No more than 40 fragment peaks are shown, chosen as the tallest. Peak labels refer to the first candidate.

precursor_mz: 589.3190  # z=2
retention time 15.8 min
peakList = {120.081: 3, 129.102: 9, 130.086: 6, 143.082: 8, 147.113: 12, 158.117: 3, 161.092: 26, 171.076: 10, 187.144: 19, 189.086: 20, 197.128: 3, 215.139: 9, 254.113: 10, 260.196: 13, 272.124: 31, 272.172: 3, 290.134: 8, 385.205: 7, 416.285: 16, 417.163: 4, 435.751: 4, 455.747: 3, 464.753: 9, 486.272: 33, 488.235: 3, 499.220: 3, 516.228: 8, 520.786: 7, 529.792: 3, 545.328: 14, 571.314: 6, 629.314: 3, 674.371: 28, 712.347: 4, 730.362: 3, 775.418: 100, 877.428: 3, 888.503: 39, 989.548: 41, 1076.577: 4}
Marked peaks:
y1-H2O	129.10
y1-NH3	130.09
y1	147.11
a2	161.09
b2-H2O	171.08
int TL-CO	187.14
b2	189.09
int TL-H2O	197.13
int TL	215.14
y2	260.20
b3-H2O	272.12
b3	290.13
b4-H2O	385.21
y4	416.29
int TEEG	417.16
y8-H2O 2+	435.75
y9-H2O 2+	486.27
y10-H2O 2+	529.79
y5	545.33
y6	674.37
y7	775.42
y8	888.50
y9	989.55
y10	1076.58
Proposed sequence: TSTLTEEGVIK (confident, 99%)
Modifications: none | Monoisotopic mass: 1176.6238 Da | Explained intensity: 85% | Backbone bonds with an ion: 9 of 10 | Precursor neutral mass: 1176.623 Da | Order taken from the database: G8-V9

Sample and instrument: Sample species: Homo sapiens. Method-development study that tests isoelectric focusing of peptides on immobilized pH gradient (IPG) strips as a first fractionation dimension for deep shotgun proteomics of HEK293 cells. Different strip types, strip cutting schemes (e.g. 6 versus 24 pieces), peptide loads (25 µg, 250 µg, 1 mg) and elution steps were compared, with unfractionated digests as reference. Sample details: run type: fraction series; strain: HEK293; material: cells; fraction: 09. Fragmented using HCD.